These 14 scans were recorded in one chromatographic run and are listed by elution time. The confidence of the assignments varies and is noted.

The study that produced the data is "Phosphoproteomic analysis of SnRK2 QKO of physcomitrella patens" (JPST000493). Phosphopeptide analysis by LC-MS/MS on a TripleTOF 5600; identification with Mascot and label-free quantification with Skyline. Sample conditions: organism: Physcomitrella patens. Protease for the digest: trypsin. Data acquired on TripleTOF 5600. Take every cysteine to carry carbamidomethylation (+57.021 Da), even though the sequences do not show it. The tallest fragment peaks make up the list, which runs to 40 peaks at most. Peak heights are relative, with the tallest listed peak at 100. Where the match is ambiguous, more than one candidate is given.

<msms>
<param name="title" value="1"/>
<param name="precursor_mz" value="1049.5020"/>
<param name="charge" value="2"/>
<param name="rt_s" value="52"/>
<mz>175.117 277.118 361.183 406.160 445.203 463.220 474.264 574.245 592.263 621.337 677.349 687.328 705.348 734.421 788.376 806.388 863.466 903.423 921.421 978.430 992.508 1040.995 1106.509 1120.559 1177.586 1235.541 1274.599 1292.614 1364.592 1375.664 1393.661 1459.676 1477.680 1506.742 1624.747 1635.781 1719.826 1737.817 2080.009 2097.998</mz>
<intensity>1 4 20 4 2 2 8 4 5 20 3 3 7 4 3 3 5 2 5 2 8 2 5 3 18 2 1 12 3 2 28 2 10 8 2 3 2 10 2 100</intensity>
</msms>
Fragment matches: 175.12 is y1 | 361.18 is y3 | 474.26 is y4 | 621.34 is y5 | 734.42 is y6 | 863.47 is y7 | 992.51 is y8 | 1120.56 is y9 | 1177.59 is y10 | 1292.61 is y11 | 1393.66 is y12 | 1506.74 is y13 | 1635.78 is y14 | 463.22 is b4 | 592.26 is b5 | 705.35 is b6 | 806.39 is b7 | 921.42 is b8 | 978.43 is b9 | 1106.51 is b10 | 1235.54 is b11 | 1364.59 is b12 | 1477.68 is b13 | 1624.75 is b14 | 1737.82 is b15 | 1274.60 is y11-18 | 1375.66 is y12-18 | 445.20 is b4-18 | 574.25 is b5-18 | 687.33 is b6-18 | 788.38 is b7-18 | 903.42 is b8-18 | 1459.68 is b13-18 | 1719.83 is b15-18 | 677.35 is a6 | 1041.00 is precursor-17(2+) | 2098.00 is precursor | 277.12 is internal-FE | 406.16 is internal-FEE
Top candidate: SVFEEITDGQEEIFIGER [almost certain, 99%]
Elemental formula: C92H140N22O34 | Bond coverage: 13 of 17 | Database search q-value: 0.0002

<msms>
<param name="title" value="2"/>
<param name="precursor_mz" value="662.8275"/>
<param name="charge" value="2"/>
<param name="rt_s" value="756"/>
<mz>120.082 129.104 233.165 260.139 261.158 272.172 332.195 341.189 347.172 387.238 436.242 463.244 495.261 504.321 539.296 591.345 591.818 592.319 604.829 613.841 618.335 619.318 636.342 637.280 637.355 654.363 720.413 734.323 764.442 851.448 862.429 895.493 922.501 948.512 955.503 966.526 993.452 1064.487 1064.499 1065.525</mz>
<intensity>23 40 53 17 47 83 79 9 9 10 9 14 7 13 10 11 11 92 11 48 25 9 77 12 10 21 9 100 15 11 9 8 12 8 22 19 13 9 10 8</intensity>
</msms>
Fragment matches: 272.17 is y2 | 637.28 is y5 | 734.32 is y6 | 862.43 is y7 | 993.45 is y8 | 1064.50 is y9 | 261.16 is b2 | 332.20 is b3 | 463.24 is b4 | 341.19 is y3-98 | 539.30 is y5-98 | 636.34 is y6-98 | 764.44 is y7-98 | 895.49 is y8-98 | 966.53 is y9-98 | 955.50 is b9-98 | 233.17 is a2 | 613.84 is precursor-98(2+) | 120.08 is Imm-F
Top candidate: FLAMKPPTS(+79.97)PR [almost certain, 98%]
Elemental formula: C57H94N15O17PS | Bond coverage: 6 of 10

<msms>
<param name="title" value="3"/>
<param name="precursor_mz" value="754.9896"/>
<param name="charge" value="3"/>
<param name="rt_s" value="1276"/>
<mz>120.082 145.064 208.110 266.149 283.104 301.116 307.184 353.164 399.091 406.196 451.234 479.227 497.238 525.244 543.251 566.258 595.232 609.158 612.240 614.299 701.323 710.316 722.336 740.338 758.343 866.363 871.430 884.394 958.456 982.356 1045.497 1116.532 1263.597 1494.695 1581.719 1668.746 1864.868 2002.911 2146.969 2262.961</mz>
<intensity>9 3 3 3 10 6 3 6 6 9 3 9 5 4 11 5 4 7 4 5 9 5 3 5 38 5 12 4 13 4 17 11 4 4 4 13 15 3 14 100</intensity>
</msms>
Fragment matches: 406.20 is y4 | 543.25 is y5 | 614.30 is y6 | 701.32 is y7 | 758.34 is y8 | 871.43 is y9 | 958.46 is y10 | 1045.50 is y11 | 1116.53 is y12 | 1263.60 is y13 | 1494.70 is y16 | 1581.72 is y17 | 1668.75 is y18 | 1864.87 is y20 | 399.09 is b4 | 525.24 is y5-18 | 740.34 is y8-18 | 301.12 is b4-98 | 497.24 is b6-98 | 982.36 is b11-18 | 722.34 is precursor-98(3+) | 2262.96 is precursor | 120.08 is Imm-F
Top candidate: SGSS(+79.97)PVSSGSSFASSLGSAHGSDK [more likely than not, 70%]; or SGS(+79.97)SPVSSGSSFASSLGSAHGSDK [less likely, 20%]; or S(+79.97)GSSPVSSGSSFASSLGSAHGSDK [less likely, 10%]
Same sequence; the site is what is uncertain.

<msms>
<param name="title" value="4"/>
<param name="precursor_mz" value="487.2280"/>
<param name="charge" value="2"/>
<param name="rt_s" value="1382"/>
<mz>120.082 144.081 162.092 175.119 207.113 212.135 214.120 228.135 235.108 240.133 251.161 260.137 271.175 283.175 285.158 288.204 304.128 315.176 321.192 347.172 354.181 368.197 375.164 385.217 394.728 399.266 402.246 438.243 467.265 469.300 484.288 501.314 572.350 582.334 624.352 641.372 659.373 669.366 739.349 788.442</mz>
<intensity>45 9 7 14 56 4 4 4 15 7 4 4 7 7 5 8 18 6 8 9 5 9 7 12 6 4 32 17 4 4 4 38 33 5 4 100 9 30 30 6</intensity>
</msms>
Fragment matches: 175.12 is y1 | 288.20 is y2 | 402.25 is y3 | 501.31 is y4 | 251.16 is y4(2+) | 572.35 is y5 | 739.35 is y6 | 235.11 is b2 | 271.18 is y2-17 | 385.22 is y3-17 | 484.29 is y4-17 | 641.37 is y6-98 | 321.19 is y6-98(2+) | 788.44 is y7-98 | 394.73 is y7-98(2+) | 304.13 is b3-98 | 375.16 is b4-98 | 207.11 is a2 | 438.24 is precursor-98(2+) | 214.12 is internal-VN | 228.14 is internal-NL | 285.16 is internal-AVN | 120.08 is Imm-F
Top candidate: SFS(+79.97)AVNLR [almost certain, 99%]
Elemental formula: C39H65N12O15P | Bond coverage: 6 of 7 | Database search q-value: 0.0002

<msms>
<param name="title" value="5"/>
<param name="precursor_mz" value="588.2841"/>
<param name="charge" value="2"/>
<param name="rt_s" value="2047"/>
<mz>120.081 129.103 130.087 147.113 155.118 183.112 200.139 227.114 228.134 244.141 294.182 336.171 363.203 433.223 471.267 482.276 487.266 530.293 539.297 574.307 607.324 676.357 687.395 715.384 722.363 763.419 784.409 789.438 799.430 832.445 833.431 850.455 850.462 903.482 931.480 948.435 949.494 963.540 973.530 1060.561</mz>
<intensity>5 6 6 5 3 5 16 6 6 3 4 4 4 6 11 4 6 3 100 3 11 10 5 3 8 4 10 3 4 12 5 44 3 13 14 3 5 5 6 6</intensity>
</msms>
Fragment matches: 147.11 is y1 | 294.18 is y2 | 948.44 is y7 | 228.13 is b2 | 471.27 is b4 | 715.38 is b6 | 129.10 is y1-18 | 130.09 is y1-17 | 363.20 is y3-98 | 607.32 is y5-98 | 763.42 is y6-98 | 850.46 is y7-98 | 963.54 is y8-98 | 482.28 is y8-98(2+) | 784.41 is b7-98 | 931.48 is b8-98 | 200.14 is a2 | 687.40 is a6 | 539.30 is precursor-98(2+) | 244.14 is internal-SR | 120.08 is Imm-F
Top candidate: NLSRPFS(+79.97)FK [almost certain, 99%]
Elemental formula: C51H79N14O16P | Bond coverage: 5 of 8 | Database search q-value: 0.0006

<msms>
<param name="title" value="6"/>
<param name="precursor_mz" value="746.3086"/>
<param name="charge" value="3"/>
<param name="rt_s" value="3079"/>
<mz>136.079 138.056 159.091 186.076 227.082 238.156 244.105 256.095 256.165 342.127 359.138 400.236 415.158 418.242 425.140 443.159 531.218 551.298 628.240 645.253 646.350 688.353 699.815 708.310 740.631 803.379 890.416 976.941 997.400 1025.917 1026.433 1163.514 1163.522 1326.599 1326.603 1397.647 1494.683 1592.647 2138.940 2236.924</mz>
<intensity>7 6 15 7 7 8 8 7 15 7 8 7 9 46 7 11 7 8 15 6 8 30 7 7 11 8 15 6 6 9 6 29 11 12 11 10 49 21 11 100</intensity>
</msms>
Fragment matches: 551.30 is y4 | 688.35 is y5 | 803.38 is y6 | 890.42 is y7 | 1592.65 is y13 | 997.40 is y17(2+) | 1025.92 is y18(2+) | 244.11 is b2 | 359.14 is b3 | 531.22 is b5 | 645.25 is b6 | 1163.52 is y10-98 | 1326.60 is y11-98 | 1397.65 is y12-98 | 1494.68 is y13-98 | 976.94 is y18-98(2+) | 628.24 is b6-17 | 740.63 is precursor-17(3+) | 136.08 is Imm-Y | 159.09 is Imm-W
Top candidate: WGDTANPAYGS(+79.97)FSDHQFTR [highly likely, 95%]
Elemental formula: C96H130N27O34P | Bond coverage: 9 of 18 | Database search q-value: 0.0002

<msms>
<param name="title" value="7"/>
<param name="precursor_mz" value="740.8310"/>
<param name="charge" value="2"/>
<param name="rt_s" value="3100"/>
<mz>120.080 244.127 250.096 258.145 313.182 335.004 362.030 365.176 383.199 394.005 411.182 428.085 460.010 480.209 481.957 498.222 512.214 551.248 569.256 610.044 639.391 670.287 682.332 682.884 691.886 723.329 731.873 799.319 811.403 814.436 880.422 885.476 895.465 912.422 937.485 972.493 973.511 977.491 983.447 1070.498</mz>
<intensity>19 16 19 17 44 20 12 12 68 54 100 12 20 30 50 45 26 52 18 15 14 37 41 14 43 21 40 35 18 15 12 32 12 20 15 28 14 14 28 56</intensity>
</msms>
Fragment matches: 512.21 is y4 | 670.29 is y6 | 799.32 is y7 | 912.42 is y8 | 983.45 is y9 | 411.18 is b4 | 498.22 is b5 | 569.26 is b6 | 682.33 is b7 | 1070.50 is b11 | 313.18 is y3-98 | 814.44 is y8-98 | 885.48 is y9-98 | 972.49 is y10-98 | 480.21 is b5-18 | 551.25 is b6-18 | 880.42 is b9-18
Top candidate: (-17.03)-QADISALESATPS(+79.97)K [almost certain, 98%]
Elemental formula: C59H98N15O27P | Bond coverage: 7 of 13 | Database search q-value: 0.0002

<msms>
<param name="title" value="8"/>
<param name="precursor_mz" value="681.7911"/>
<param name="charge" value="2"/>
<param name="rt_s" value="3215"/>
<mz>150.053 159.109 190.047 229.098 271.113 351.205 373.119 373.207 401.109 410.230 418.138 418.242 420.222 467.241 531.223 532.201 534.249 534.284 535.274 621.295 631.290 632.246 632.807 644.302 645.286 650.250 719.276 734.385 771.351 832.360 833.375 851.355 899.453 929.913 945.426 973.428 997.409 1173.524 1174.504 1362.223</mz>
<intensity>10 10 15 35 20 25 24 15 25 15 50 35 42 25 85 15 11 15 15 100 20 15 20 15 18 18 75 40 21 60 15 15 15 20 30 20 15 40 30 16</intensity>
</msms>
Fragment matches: 351.21 is y3 | 632.25 is y5 | 719.28 is y6 | 832.36 is y7 | 945.43 is y8 | 1173.52 is y10 | 418.14 is b3 | 531.22 is b4 | 644.30 is b5 | 420.22 is y4-98 | 621.30 is y6-98 | 734.39 is y7-98 | 401.11 is b3-17 | 632.81 is precursor-98(2+)
Top candidate: (+42.01)-M(+15.99)NNLLSNS(+79.97)FGK [almost certain, 99%]
Elemental formula: C54H88N15O22PS | Bond coverage: 6 of 10 | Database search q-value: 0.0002

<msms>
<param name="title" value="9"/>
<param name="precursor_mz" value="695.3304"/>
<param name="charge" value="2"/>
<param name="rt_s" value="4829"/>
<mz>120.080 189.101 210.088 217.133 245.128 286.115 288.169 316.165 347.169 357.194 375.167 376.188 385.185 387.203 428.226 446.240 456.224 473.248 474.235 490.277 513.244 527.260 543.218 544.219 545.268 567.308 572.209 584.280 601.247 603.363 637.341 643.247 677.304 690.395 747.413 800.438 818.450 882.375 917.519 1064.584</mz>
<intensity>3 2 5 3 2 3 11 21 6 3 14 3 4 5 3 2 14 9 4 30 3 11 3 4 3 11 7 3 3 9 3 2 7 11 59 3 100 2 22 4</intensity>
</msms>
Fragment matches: 490.28 is y4 | 603.36 is y5 | 690.40 is y6 | 747.41 is y7 | 818.45 is y8 | 917.52 is y9 | 1064.58 is y10 | 572.21 is b5 | 643.25 is b6 | 473.25 is y4-17 | 800.44 is y8-18 | 567.31 is y11-98(2+) | 375.17 is b4-98 | 474.24 is b5-98 | 545.27 is b6-98 | 882.38 is b9-18 | 544.22 is a5 | 217.13 is internal-PF-28 | 245.13 is internal-PF | 316.17 is internal-PFA | 120.08 is Imm-F
Top candidate: ASS(+79.97)FVAGSLPFAR [highly likely, 85%]; or AS(+79.97)SFVAGSLPFAR [less likely, 15%]
Same sequence; the site is what is uncertain.
Elemental formula: C60H93N16O20P | Bond coverage: 7 of 12 | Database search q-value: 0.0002

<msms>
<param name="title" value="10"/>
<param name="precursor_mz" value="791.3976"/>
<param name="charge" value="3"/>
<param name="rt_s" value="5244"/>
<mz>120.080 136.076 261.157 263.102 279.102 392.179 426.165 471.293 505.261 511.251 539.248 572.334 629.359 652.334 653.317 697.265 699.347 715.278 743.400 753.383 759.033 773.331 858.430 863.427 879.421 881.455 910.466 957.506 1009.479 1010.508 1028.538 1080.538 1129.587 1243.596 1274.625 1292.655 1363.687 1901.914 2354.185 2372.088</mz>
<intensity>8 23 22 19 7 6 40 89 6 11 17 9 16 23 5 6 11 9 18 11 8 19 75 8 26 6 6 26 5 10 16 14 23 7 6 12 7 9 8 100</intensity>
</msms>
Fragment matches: 261.16 is y2 | 471.29 is y4 | 572.33 is y5 | 629.36 is y6 | 743.40 is y7 | 858.43 is y8 | 957.51 is y9 | 1028.54 is y10 | 1129.59 is y11 | 1292.66 is y12 | 1363.69 is y13 | 263.10 is b2 | 426.17 is b3 | 539.25 is b4 | 652.33 is b5 | 753.38 is b6 | 881.46 is b7 | 1080.54 is b9 | 1243.60 is b10 | 1901.91 is b17 | 1010.51 is y10-18 | 1274.63 is y12-18 | 863.43 is b7-18 | 392.18 is internal-DYI | 120.08 is Imm-F | 136.08 is Imm-Y
Top candidate: FDYILTQQAYTAVDNGTPINK [almost certain, 99%]
Elemental formula: C107H162N26O35 | Bond coverage: 17 of 20 | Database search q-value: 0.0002

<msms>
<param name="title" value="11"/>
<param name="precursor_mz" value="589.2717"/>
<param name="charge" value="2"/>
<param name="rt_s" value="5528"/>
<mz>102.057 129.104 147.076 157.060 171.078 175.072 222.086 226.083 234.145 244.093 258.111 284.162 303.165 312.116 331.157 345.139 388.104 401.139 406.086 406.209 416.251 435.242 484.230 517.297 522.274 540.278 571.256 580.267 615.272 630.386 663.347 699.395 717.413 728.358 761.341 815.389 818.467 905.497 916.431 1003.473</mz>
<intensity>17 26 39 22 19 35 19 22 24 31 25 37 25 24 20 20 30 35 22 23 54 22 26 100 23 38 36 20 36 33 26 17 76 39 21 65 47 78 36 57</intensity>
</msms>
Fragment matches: 234.15 is y2 | 401.14 is y3 | 615.27 is y5 | 728.36 is y6 | 815.39 is y7 | 916.43 is y8 | 1003.47 is y9 | 175.07 is b2 | 129.10 is y1-18 | 303.17 is y3-98 | 416.25 is y4-98 | 517.30 is y5-98 | 630.39 is y6-98 | 717.41 is y7-98 | 818.47 is y8-98 | 905.50 is y9-98 | 157.06 is b2-18 | 244.09 is b3-18 | 345.14 is b4-18 | 147.08 is a2 | 540.28 is precursor-98(2+) | 580.27 is precursor-18(2+)
Top candidate: SSSTSLTLS(+79.97)SK [highly likely, 90%]; or SSSTSLTLSS(+79.97)K [less likely, 10%]
Same sequence; the site is what is uncertain.
Elemental formula: C44H81N12O23P | Bond coverage: 7 of 10 | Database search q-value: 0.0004

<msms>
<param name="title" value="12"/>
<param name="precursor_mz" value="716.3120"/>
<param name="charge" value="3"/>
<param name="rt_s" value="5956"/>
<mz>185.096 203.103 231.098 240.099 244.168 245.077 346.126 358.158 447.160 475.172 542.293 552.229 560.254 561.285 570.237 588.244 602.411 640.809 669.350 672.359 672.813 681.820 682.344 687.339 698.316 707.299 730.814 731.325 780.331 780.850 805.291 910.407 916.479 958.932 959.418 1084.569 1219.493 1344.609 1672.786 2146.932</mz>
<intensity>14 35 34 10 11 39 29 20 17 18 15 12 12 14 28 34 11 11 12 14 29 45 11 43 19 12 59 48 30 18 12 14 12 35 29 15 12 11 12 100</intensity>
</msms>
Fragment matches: 730.81 is y12(2+) | 780.33 is y13(2+) | 1672.79 is y14 | 958.93 is y16(2+) | 231.10 is b2 | 346.13 is b3 | 475.17 is b4 | 588.24 is b5 | 916.48 is y8-98 | 681.82 is y12-98(2+) | 570.24 is b5-18 | 203.10 is a2 | 2146.93 is precursor | 447.16 is internal-PSM(+15.99)D
Top candidate: TEDEIVPSM(+15.99)DTQES(+79.97)SVKR [about even, 45%]; or TEDEIVPSM(+15.99)DTQESS(+79.97)VKR [about even, 40%]; or TEDEIVPSM(+15.99)DT(+79.97)QESSVKR [less likely, 5%]
Same sequence; the site is what is uncertain.

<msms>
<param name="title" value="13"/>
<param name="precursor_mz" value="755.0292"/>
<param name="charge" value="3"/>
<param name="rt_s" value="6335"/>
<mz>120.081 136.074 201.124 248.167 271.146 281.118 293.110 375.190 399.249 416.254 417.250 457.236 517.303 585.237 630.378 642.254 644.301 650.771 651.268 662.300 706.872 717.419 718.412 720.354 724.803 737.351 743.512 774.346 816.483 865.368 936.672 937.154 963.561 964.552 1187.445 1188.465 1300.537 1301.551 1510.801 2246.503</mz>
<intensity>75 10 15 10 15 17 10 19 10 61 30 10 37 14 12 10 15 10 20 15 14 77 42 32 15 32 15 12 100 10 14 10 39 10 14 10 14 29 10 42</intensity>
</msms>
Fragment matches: 416.25 is y4 | 517.30 is y5 | 630.38 is y6 | 717.42 is y7 | 816.48 is y8 | 963.56 is y9 | 293.11 is b2 | 1187.45 is b10 | 1300.54 is b11 | 201.12 is internal-SI | 120.08 is Imm-F | 136.07 is Imm-Y
Top candidate: YEDNFDSTTNLFVSITPATK [highly likely, 90%]
Elemental formula: C101H151N23O36 | Bond coverage: 8 of 19 | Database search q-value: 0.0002

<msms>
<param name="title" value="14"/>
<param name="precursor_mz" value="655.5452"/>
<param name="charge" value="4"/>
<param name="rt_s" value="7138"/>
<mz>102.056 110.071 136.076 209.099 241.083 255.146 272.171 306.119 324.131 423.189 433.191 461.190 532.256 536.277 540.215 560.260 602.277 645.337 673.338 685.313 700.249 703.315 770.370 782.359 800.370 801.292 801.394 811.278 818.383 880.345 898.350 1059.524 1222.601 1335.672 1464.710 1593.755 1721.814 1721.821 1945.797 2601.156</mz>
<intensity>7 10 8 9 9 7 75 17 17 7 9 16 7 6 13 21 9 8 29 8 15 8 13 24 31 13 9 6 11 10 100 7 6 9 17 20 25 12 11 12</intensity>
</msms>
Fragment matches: 272.17 is y2 | 540.22 is y4 | 700.25 is y5 | 801.29 is y6 | 898.35 is y7 | 324.13 is b3 | 461.19 is b4 | 560.26 is b5 | 673.34 is b6 | 1059.52 is b9 | 1222.60 is b10 | 1335.67 is b11 | 1464.71 is b12 | 1593.76 is b13 | 1721.81 is b14 | 255.15 is y2-17 | 602.28 is y5-98 | 703.32 is y6-98 | 800.37 is y7-98 | 880.35 is y7-18 | 306.12 is b3-18 | 102.06 is Imm-E | 110.07 is Imm-H | 136.08 is Imm-Y
Top candidate: HADHVLKEEYLEEQPTCST(+79.97)PR [highly likely, 85%]; or HADHVLKEEYLEEQPTCS(+79.97)TPR [less likely, 15%]
Same sequence; the site is what is uncertain.
Elemental formula: C108H168N31O41PS | Bond coverage: 14 of 20 | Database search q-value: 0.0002